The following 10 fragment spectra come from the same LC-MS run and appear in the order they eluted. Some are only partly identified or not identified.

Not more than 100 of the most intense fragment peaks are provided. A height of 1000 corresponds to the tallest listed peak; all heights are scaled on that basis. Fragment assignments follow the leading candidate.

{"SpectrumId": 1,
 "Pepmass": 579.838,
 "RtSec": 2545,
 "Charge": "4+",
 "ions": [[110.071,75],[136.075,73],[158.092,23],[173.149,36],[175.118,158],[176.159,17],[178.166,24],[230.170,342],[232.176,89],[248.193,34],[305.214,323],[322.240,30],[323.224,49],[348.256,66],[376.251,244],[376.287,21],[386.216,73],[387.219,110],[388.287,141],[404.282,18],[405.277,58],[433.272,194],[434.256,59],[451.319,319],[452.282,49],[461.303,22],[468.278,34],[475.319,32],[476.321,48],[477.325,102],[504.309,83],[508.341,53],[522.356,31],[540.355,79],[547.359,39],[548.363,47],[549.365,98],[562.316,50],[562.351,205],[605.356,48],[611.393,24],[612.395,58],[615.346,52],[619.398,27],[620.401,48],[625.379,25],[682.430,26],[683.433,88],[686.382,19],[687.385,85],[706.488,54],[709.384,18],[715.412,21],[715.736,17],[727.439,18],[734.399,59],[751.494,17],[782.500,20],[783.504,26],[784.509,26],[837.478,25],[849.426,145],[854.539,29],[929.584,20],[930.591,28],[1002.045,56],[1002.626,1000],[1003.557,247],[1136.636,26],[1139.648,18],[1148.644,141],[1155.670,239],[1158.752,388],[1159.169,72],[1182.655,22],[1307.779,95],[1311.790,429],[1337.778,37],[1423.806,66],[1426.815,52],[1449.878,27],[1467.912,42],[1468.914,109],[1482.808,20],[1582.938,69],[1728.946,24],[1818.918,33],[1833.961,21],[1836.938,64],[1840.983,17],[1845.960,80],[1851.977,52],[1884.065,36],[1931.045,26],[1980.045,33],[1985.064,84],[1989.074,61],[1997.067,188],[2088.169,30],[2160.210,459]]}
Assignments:
175.118 → y1
706.488 → y3
1467.912 → y7
1582.938 → y8
1884.065 → y11
433.272 → b1
504.309 → b2
605.356 → b3
734.399 → b4
849.426 → b5
158.092 → y1-NH3
405.277 → a1
305.214 → tag ion
Possible identities: {"[+304.2071]-QATEN[+0.9840]AK[+304.2071]EEVK[+304.2071]R": "favoured, 80%"}

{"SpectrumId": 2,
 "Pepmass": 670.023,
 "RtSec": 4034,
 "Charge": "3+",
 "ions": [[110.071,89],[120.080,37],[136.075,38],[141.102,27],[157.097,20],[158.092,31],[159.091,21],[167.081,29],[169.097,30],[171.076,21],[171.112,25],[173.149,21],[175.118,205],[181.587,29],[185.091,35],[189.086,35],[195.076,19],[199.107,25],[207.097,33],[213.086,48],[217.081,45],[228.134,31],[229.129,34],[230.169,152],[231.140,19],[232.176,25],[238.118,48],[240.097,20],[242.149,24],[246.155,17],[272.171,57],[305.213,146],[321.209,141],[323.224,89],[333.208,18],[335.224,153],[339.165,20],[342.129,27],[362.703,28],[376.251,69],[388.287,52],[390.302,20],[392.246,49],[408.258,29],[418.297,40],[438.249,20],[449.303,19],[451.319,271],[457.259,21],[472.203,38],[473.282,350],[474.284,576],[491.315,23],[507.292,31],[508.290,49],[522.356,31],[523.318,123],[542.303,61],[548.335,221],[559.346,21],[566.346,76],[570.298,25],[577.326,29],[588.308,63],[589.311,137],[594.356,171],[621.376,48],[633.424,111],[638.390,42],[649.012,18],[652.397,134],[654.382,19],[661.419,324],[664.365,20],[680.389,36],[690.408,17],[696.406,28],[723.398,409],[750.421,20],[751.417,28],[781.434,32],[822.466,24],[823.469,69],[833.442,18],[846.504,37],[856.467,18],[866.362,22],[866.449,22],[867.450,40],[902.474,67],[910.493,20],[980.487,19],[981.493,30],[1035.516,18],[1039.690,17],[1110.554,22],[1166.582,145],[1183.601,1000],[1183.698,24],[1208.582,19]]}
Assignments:
451.319 → y1
566.346 → y2
680.389 → y3
781.434 → y4
376.251 → b1
523.318 → b2
594.356 → b3
723.398 → b4
822.466 → b5
548.335 → y2-H2O
120.080 → imm. F
305.213 → tag ion
823.469 → b5 isotope
Possible identities: {"[+304.2071]-AFAEVSSTETNDK[+304.2071] as its M+1 isotope": "secure, 99%"}
Matched intensity: 23%

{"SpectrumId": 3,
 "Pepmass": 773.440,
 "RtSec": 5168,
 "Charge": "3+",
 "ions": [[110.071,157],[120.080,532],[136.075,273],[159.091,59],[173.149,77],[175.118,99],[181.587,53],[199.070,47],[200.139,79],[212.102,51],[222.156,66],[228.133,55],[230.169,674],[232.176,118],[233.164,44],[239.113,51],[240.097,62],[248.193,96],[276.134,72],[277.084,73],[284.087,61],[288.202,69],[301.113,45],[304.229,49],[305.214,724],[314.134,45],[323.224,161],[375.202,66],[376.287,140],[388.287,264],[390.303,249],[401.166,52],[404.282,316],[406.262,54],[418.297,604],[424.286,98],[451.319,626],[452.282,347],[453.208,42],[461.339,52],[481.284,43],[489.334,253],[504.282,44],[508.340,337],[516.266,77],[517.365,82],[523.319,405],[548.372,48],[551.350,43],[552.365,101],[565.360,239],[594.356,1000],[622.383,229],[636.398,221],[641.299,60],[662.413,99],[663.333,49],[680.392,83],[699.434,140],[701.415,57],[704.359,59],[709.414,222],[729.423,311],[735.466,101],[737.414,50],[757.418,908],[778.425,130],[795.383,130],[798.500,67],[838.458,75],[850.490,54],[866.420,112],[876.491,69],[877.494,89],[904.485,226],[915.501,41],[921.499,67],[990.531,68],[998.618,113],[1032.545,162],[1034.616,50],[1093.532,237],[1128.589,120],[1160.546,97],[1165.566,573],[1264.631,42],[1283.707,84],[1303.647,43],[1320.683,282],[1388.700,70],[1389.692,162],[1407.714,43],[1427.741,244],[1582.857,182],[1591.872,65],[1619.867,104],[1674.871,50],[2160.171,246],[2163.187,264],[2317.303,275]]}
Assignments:
451.319 → y1
552.365 → y2
699.434 → y3
798.500 → y4
998.618 → y6
404.282 → b1
551.350 → b2
680.392 → b3
737.414 → b4
504.282 → b6++
1320.683 → b9
1407.714 → b10
704.359 → b10++
1619.867 → b12
990.531 → b6-NH3
1303.647 → b9-NH3
1389.692 → b10-H2O
376.287 → a1
709.414 → a4
1591.872 → a12
120.080 → imm. F
305.214 → tag ion
Possible identities: {"[+304.2071]-VFEGNRPTN[+0.9840]SIVFTK[+304.2071]": "probable, 95%"}
Matched intensity: 24%

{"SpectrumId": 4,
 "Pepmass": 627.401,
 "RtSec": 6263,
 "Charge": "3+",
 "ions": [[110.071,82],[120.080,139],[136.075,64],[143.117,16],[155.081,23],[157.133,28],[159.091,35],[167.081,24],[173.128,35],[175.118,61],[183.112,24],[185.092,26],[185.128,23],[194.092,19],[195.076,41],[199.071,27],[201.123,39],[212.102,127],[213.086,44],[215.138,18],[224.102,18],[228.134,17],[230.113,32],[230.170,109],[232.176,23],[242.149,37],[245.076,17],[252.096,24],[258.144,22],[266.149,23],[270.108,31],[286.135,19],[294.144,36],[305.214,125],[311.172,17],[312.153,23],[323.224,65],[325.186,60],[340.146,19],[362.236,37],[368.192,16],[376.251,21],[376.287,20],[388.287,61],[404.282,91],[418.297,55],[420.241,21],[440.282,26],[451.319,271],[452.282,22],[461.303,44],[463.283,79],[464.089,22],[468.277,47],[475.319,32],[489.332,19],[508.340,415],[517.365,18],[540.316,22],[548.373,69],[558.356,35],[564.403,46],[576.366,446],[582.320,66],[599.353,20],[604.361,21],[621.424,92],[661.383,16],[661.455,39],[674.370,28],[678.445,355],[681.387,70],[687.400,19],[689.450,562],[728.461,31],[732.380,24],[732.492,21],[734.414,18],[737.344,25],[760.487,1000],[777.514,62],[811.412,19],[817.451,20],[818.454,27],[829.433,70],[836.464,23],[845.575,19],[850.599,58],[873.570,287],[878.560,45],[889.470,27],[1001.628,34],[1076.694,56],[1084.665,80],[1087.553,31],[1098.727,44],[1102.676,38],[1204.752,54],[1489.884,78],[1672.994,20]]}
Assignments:
451.319 → y1
508.340 → y2
621.424 → y3
678.445 → y4
777.514 → y5
878.560 → y6
362.236 → b1
463.283 → b2
576.366 → b3
689.450 → b4
760.487 → b5
873.570 → b6
1001.628 → b7
1102.676 → b8
558.356 → b3-H2O
1084.665 → b8-H2O
548.373 → a3
661.455 → a4
732.492 → a5
845.575 → a6
157.133 → internal IA-CO
173.128 → internal TV-CO
183.112 → internal TV-H2O
185.128 → internal IA
201.123 → internal TV
212.102 → internal QT-H2O
215.138 → internal TL
228.134 → internal GLG
230.113 → internal QT
242.149 → internal IQ
258.144 → internal TVG
305.214 → tag ion
Possible identities: {"[+304.2071]-GTLIAIQTVGLGK[+304.2071] as its M+1 isotope": "secure, 99%"}
Matched intensity: 64%

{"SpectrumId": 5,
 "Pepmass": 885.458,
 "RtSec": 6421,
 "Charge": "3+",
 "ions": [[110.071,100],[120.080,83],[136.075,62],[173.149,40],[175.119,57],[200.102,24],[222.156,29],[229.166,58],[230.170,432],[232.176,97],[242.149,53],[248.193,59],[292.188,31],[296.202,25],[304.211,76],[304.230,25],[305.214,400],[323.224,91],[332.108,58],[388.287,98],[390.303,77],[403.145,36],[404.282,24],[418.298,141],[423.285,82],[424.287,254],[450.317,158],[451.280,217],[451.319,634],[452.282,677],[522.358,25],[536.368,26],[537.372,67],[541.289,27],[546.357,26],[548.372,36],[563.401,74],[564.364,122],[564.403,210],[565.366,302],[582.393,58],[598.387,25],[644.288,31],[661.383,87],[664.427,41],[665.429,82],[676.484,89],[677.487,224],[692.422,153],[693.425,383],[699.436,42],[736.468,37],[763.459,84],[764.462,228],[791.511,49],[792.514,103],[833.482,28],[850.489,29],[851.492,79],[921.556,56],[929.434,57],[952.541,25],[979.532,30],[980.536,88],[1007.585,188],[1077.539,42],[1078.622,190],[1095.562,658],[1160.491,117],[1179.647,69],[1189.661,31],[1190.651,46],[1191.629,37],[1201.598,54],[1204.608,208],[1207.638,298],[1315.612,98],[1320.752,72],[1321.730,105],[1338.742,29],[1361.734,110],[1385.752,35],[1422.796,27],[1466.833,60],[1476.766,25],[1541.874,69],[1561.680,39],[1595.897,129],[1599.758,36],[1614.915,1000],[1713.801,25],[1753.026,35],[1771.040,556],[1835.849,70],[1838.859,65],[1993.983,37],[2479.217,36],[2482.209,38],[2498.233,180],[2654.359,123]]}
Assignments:
451.319 → y1
598.387 → y2
699.436 → y3
1476.766 → y10
1993.983 → y15
418.298 → b1
546.357 → b2
661.383 → b3
1315.612 → b9
1599.758 → b12
1713.801 → b13
1321.730 → y9-H2O
390.303 → a1
2654.359 → precursor
120.080 → imm. F
305.214 → tag ion
Possible identities: {"[+304.2071]-LQDGSMEIDAVNNLETFK[+304.2071] with a sodium ion in place of a proton (+21.982 Da) (unlocalised)": "uncertain, 40%"}

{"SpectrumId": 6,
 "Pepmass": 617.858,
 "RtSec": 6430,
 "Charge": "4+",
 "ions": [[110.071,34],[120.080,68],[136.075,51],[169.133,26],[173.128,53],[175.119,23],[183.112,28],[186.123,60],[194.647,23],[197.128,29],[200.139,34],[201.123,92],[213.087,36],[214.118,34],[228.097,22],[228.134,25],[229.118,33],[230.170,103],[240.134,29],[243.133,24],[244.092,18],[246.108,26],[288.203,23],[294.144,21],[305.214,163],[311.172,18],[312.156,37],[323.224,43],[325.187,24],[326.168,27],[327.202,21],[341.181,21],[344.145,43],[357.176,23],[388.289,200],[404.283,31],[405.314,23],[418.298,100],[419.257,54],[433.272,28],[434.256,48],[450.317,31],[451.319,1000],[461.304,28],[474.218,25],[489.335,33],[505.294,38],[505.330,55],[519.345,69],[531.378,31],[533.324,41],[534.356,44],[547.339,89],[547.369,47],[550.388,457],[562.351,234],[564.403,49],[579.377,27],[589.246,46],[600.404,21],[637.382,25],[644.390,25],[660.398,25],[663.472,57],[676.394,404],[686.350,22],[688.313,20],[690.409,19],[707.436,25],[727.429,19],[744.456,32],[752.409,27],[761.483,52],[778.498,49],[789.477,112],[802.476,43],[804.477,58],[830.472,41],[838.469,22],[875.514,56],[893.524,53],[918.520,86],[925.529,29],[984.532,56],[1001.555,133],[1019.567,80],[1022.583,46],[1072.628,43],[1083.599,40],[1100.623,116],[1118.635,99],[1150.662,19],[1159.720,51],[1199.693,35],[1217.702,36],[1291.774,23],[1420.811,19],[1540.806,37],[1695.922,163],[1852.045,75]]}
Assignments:
451.319 → y1
550.388 → y2
663.472 → y3
778.498 → y4
893.524 → y5
1150.662 → y8
562.351 → b2
676.394 → b3
789.477 → b4
918.520 → b5
1019.567 → b6
1118.635 → b7
1217.702 → b8
875.514 → y5-H2O
1001.555 → b6-H2O
1100.623 → b7-H2O
1199.693 → b8-H2O
405.314 → a1
534.356 → a2
761.483 → a4
173.128 → internal TV-CO
183.112 → internal TV-H2O
200.139 → internal NI-CO
201.123 → internal TV
228.097 → internal TGS-H2O
228.134 → internal NI
229.118 → internal LD
243.133 → internal IE
244.092 → internal EN
246.108 → internal TGS
344.145 → internal LDD
357.176 → internal ENI
305.214 → tag ion
Possible identities: {"K[+304.2071]ENIETVVTGSLDDLVK[+304.2071]": "secure, 99%"}
Matched intensity: 57%

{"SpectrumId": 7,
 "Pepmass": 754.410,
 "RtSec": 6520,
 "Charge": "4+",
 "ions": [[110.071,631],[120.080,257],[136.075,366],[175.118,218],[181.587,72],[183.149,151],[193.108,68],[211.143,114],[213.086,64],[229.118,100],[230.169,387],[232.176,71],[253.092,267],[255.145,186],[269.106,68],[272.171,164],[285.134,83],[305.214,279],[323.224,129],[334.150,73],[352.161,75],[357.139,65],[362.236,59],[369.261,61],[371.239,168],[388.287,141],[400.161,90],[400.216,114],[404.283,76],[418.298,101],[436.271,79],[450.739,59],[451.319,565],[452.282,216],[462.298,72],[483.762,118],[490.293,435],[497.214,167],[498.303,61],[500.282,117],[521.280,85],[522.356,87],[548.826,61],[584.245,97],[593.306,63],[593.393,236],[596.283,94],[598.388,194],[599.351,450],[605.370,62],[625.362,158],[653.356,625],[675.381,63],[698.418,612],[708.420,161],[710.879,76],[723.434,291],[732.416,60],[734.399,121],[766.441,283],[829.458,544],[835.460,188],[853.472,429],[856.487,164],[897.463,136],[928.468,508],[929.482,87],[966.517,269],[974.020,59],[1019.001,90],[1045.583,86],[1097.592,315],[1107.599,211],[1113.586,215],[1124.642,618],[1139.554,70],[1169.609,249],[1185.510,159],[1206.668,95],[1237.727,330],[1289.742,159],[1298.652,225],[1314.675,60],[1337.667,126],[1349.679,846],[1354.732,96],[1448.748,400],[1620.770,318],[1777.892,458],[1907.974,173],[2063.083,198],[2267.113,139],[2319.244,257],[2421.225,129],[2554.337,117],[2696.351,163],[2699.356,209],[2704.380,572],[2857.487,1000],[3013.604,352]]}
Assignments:
451.319 → y1
522.356 → y2
593.393 → y3
708.420 → y4
1337.667 → y9
1777.892 → y13
1139.554 → y17++
369.261 → b1++
498.303 → b3++
1124.642 → b4
1237.727 → b5
732.416 → b7++
2063.083 → b12
120.080 → imm. F
305.214 → tag ion
Possible identities: {"[+304.2071]-K[+304.2071]EEEIPETISFEMLDAAK[+304.2071] plus a sodium ion in place of a proton (+21.982 Da), site not determined": "probable, 90%"}

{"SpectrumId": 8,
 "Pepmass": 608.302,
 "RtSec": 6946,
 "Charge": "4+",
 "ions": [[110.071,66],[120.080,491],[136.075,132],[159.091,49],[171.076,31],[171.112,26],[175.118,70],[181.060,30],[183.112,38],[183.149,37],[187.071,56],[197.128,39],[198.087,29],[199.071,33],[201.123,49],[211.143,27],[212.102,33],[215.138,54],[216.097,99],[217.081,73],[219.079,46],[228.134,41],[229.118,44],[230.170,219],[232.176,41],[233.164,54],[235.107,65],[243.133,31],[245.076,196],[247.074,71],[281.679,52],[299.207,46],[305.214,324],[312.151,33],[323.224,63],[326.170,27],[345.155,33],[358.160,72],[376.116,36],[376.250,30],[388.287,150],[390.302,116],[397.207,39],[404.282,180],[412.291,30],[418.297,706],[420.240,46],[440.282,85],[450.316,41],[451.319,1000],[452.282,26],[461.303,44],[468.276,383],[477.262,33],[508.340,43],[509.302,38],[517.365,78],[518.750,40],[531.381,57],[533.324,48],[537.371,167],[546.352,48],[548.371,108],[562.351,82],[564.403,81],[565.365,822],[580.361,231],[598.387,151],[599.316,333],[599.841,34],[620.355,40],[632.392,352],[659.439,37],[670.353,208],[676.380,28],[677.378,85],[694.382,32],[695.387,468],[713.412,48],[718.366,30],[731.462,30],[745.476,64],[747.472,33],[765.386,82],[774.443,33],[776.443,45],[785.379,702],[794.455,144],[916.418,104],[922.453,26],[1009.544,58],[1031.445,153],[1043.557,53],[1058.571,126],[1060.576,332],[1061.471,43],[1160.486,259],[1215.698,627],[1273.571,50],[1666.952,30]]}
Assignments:
451.319 → y1
580.361 → y2
695.387 → y3
794.455 → y4
1009.544 → y6
468.276 → b1
599.316 → b2
670.353 → b3
785.379 → b4
916.418 → b5
1031.445 → b6
1160.486 → b7
1273.571 → b8
562.351 → y2-H2O
281.679 → y2-H2O++
677.378 → y3-H2O
776.443 → y4-H2O
440.282 → a1
187.071 → internal AD
198.087 → internal SQ-H2O
215.138 → internal EL-CO
216.097 → internal SQ
217.081 → internal DE-CO
219.079 → internal DM-CO
228.134 → internal QV
235.107 → internal FS
243.133 → internal EL
245.076 → internal DE
247.074 → internal DM
358.160 → internal DEL
376.116 → internal MDE
120.080 → imm. F
136.075 → imm. Y
305.214 → tag ion
Possible identities: {"[+304.2071]-YMADMDELFSQVDEK[+304.2071] as its M+1 isotope": "secure, 99%"}
Matched intensity: 50%

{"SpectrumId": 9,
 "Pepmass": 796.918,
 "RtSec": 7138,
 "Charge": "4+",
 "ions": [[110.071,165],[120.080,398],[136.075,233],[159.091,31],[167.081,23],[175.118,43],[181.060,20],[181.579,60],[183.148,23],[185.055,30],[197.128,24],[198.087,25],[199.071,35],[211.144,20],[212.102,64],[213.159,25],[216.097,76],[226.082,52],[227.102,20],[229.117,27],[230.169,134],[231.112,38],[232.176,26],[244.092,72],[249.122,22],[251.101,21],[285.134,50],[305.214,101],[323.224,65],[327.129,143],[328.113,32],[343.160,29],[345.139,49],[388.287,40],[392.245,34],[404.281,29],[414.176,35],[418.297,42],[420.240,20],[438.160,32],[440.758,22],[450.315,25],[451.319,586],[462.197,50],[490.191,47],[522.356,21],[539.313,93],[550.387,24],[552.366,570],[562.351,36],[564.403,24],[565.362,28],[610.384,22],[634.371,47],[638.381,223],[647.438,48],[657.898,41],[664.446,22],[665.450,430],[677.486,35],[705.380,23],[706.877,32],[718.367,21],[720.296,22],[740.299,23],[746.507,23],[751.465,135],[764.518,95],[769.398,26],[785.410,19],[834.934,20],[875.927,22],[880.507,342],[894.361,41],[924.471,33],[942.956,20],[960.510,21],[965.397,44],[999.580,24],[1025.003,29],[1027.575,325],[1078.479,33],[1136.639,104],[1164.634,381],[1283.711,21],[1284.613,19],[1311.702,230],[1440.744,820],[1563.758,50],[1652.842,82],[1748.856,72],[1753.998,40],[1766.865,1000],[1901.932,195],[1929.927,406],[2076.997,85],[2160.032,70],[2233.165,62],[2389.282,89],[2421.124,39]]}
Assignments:
451.319 → y1
552.366 → y2
665.450 → y3
764.518 → y4
392.245 → b1
539.313 → b2
638.381 → b3
751.465 → b4
880.507 → b5
1027.575 → b6
1164.634 → b7
1311.702 → b8
1440.744 → b9
769.398 → b10++
1766.865 → b12
1929.927 → b13
2076.997 → b14
2421.124 → b17
647.438 → y3-H2O
746.507 → y4-H2O
1748.856 → b12-H2O
2160.032 → b15-H2O
610.384 → a3
999.580 → a6
1136.639 → a7
1283.711 → a8
1901.932 → a13
198.087 → internal TN-H2O
212.102 → internal PN
213.159 → internal VL
216.097 → internal TN
226.082 → internal NE-H2O
227.102 → internal EP
229.117 → internal EV
231.112 → internal FT-H2O
244.092 → internal NE
249.122 → internal FT
285.134 → internal FH
327.129 → internal PND
343.160 → internal NEV
345.139 → internal TNE
414.176 → internal EFH
490.191 → internal PNDY
110.071 → imm. H
120.080 → imm. F
136.075 → imm. Y
305.214 → tag ion
Possible identities: {"[+304.2071]-SFVLEFHFEPNDYFTNEVLTK[+304.2071]": "secure, 99%"}
Matched intensity: 81%

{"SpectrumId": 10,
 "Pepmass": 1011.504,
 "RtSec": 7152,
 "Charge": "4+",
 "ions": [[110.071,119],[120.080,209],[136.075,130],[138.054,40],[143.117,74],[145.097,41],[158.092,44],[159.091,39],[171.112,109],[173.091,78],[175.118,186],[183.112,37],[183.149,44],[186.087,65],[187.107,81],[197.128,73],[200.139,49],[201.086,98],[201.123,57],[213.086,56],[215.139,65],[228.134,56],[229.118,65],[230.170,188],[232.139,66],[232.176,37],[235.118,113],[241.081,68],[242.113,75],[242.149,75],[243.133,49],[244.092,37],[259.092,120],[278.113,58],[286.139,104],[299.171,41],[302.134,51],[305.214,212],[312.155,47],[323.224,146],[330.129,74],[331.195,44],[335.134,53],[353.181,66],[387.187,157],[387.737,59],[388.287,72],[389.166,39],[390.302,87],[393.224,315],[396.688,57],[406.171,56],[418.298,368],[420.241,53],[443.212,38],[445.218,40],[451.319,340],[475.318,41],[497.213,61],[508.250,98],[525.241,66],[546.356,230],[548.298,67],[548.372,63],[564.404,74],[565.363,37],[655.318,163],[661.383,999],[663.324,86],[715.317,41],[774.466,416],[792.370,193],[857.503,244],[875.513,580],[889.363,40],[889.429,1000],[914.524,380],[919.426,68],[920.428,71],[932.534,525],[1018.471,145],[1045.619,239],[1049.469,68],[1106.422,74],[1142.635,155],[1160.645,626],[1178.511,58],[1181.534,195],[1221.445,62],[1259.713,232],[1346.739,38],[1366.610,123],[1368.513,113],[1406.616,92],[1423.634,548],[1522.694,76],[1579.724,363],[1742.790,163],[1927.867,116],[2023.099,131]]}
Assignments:
175.118 → y1
418.298 → b1
546.356 → b2
661.383 → b3
774.466 → b4
932.534 → b6
158.092 → y1-NH3
914.524 → b6-H2O
390.302 → a1
244.092 → internal ADG
387.187 → internal DLAS
120.080 → imm. F
136.075 → imm. Y
305.214 → tag ion
Possible identities: {"[+304.2071]-LQDLASM[+15.9949]INVEYLSGSADGSESFQDPAK[+304.2071]SDSR as its M+1 isotope": "uncertain, 45%", "[+304.2071]-LQDLASMINVEYLSGSADGSESFQDP[+15.9949]AK[+304.2071]SDSR as its M+1 isotope": "outside chance, 15%"}
Same sequence; the site is what is uncertain.

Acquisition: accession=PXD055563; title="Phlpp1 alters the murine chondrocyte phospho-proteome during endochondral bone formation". The specimen is from Mus musculus. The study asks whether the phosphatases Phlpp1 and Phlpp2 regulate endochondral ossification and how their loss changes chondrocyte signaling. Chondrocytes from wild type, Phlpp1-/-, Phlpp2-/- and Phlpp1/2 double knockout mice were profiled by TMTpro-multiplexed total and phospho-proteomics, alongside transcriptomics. Conditions of this sample: material: chondrocytes; extract: total protein (unenriched); fraction: 11. Proteolysis was carried out with trypsin. Acquisition was done on Orbitrap Fusion Lumos.